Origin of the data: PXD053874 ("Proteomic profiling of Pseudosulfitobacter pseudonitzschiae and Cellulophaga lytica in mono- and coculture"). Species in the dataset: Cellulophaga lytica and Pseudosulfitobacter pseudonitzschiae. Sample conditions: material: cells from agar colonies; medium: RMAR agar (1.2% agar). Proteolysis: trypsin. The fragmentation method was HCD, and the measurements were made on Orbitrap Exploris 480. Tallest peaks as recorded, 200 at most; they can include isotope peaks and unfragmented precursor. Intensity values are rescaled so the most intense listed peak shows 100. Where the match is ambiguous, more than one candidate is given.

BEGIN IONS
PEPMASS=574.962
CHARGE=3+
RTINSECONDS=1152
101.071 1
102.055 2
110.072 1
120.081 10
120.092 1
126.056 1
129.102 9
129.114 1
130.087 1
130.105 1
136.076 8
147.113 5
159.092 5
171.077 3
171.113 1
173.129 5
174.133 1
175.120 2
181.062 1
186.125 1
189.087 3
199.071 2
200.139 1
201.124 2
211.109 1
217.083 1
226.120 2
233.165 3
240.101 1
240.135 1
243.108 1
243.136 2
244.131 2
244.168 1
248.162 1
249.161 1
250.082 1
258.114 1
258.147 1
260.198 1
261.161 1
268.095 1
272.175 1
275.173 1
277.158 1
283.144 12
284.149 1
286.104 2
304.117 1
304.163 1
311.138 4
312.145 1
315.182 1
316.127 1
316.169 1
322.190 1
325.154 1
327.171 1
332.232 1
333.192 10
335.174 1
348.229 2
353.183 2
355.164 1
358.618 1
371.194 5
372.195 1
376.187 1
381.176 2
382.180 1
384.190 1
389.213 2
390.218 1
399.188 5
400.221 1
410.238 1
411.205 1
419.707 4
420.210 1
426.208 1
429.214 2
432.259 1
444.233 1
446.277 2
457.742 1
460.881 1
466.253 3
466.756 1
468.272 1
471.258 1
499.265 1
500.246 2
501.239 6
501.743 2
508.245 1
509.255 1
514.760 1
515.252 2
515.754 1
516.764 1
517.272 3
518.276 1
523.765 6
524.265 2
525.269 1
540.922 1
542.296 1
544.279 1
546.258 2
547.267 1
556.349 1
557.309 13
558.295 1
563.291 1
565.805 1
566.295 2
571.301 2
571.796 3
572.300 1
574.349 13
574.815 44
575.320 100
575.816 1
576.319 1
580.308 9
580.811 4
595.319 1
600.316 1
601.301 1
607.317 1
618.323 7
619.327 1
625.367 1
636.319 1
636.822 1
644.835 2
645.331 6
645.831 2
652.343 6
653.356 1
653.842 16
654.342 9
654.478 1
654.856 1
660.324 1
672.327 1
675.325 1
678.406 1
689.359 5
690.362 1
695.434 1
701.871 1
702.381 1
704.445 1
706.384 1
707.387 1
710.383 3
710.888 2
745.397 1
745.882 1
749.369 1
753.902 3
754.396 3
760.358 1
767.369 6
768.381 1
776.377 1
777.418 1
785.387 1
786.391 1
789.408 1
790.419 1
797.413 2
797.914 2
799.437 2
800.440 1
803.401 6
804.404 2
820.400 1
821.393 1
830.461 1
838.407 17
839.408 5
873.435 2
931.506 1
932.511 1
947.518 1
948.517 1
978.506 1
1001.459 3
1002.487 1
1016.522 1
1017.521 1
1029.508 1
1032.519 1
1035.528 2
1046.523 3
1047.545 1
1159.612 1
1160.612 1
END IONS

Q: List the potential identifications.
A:
1. ESSLFLDKNATQNQK - 99%

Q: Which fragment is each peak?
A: Imm-Q (101.071), a1 (102.055), Imm-F (120.081), y1-18 (129.102), y1-17 (130.087), y1-18+i (130.105), y1 (147.113), internal SL-28 (173.129), internal SL-28+i (174.133), a2 (189.087), b2-18 (199.071), internal SL (201.124), b2 (217.083), internal LF-28 (233.165), internal QN (243.108), internal DK (244.131), y2-17 (258.147), internal LF (261.161), y2 (275.173), b3-18 (286.104), b3 (304.117), internal FLD (376.187), y3 (389.213), y3+i (390.218), b4-18 (399.188), y8-17^2 (457.742), y8^2 (466.253), y8^2+i (466.756), internal LDKN (471.258), y4-18 (499.265), y4-17 (500.246), b9-17^2 (509.255), y9-18^2 (514.760), y9-17^2 (515.252), y9-17^2+i (515.754), y4 (517.272), y4+i (518.276), y9^2 (523.765), y9^2+i (524.265), b10-18^2 (544.279), b5-18 (546.258), y10-18^2 (571.301), y10-17^2 (571.796), y10-17^2+i (572.300), y10^2 (580.308), y10^2+i (580.811), y5-18 (600.316), y5-17 (601.301), y5 (618.323), y5+i (619.327), y11-18^2 (644.835), y11-17^2 (645.331), y11-17^2+i (645.831), y11^2 (653.842), y11^2+i (654.342), y6-17 (672.327), y6 (689.359), y6+i (690.362), y12-17^2 (701.871), y12^2 (710.383), y12^2+i (710.888), y13^2 (753.902), y13^2+i (754.396), y7-18 (785.387), y14^2 (797.413), y14^2+i (797.914), y7 (803.401), y7+i (804.404), y8 (931.506), y8+i (932.511), y9-17 (1029.508), y9 (1046.523), y10 (1159.612), y10+i (1160.612)

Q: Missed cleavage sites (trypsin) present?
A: 1 skipped, after K8.

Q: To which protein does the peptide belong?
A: Aminopeptidase N (Celly_0857, F0RD02, Cellulophaga lytica), residues 295 to 309.